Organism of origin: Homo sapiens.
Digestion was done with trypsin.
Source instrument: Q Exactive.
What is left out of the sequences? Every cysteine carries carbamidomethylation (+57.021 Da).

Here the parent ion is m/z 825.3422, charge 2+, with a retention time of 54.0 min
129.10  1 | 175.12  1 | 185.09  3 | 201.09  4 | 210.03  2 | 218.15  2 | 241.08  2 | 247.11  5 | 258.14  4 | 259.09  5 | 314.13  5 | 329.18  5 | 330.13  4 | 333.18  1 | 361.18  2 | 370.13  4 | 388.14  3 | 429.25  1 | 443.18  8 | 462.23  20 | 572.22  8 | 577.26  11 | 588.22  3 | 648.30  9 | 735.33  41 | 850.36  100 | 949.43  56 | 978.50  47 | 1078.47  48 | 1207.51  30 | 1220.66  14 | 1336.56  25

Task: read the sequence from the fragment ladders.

With a charge of 2+, the precursor at m/z 825.3422 amounts to 1648.670 Da as a neutral molecule.

Reading the y ions from the C-terminus, with water plus a proton (19.018) as the start:
y1 175.12: +156.10 = R
y(n) 361.18: +186.06 = possibly W, or A + D, or E + G
y(n) 462.23: +101.05 = T
y(n) 577.26: +115.03 = D
y(n) 648.30: +71.04 = A
y(n) 735.33: +87.03 = S
y(n) 850.36: +115.03 = D
y(n) 949.43: +99.07 = V
y(n) 1078.47: +129.04 = E
y(n) 1207.51: +129.04 = E
y(n) 1336.56: +129.05 = E
Remainder from the last y ion to MH+: 313.12 = a gap that this step does not resolve

The b ladder begins at 1.007 (a proton) and is read from the N-terminus:
b2 185.09: +184.08 = possibly P + S
b3 314.13: +129.04 = E
b4 443.18: +129.05 = E
b5 572.22: +129.04 = E

Reading, N- to C-terminus: (184.08 Da)EEEEVDSADT(186.06 Da)R (unresolved stretches are given as masses).

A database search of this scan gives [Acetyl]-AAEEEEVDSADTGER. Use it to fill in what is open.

184.08 = [Acetyl]-AA (calculated 184.085)
186.06 = GE (calculated 186.064)
Its calculated mass is 1648.670 Da, and the precursor gives 1648.670.

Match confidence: firm
Fragment matches:
- y1, 175.12
- b2, 185.09
- int(AE), 201.09
- int(EE-H2O), 241.08
- int(EE), 259.09
- b3, 314.13
- int(AEE), 330.13
- y3, 361.18
- int(EEE-H2O), 370.13
- int(EEE), 388.14
- b4, 443.18
- y4, 462.23
- b5, 572.22
- y5, 577.26
- y6, 648.30
- y7, 735.33
- y8, 850.36
- y9, 949.43
- y10, 1078.47
- y11, 1207.51
- y12, 1336.56